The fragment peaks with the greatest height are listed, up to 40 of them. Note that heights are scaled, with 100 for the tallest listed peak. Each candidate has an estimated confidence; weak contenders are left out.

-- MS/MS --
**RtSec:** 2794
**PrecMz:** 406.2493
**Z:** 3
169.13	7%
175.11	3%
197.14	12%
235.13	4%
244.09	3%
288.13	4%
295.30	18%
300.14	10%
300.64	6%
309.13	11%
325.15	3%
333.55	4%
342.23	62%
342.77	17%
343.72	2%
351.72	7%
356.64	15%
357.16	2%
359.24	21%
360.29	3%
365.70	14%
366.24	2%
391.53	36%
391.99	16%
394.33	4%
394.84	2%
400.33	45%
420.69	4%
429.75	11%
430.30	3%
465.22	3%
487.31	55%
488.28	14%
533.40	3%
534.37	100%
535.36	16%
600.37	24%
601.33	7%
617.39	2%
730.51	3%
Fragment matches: 175.11 -> y1, 288.13 -> y2, 487.31 -> y4, 244.09 -> y4(2+), 600.37 -> y5, 300.64 -> y5(2+), 617.39 -> b3, 309.13 -> b3(2+), 730.51 -> b4, 365.70 -> b4(2+), 465.22 -> b6(2+), 356.64 -> b4-H2O(2+), 400.33 -> precursor-H2O(3+), 488.28 -> y4 isotope, 601.33 -> y5 isotope
Call: [TMTpro]-QPSLAQLR
Conf.: high
Modifications: a TMTpro tag on the N-terminus | Molecular formula: C47[13C]7H94N14[15N]2O15 | Matched intensity: 36% | Bonds covered: 4 of 7 | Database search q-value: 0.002 | Precursor neutral mass: 1215.726 Da | Residues whose order the peaks leave open: Q1-S3, A5-Q6

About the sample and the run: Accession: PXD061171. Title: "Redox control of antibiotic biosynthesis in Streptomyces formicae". Source species: Streptomyces formicae. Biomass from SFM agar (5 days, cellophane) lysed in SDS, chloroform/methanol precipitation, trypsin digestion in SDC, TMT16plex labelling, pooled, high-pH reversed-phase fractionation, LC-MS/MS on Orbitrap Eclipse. The sample: material: whole-cell biomass; medium: SFM agar; time: 5 days growth. The digesting enzyme was trypsin. Fragment spectra were generated by CID and measured on Orbitrap Eclipse. The fragment scans are low resolution (about ±0.5 m/z).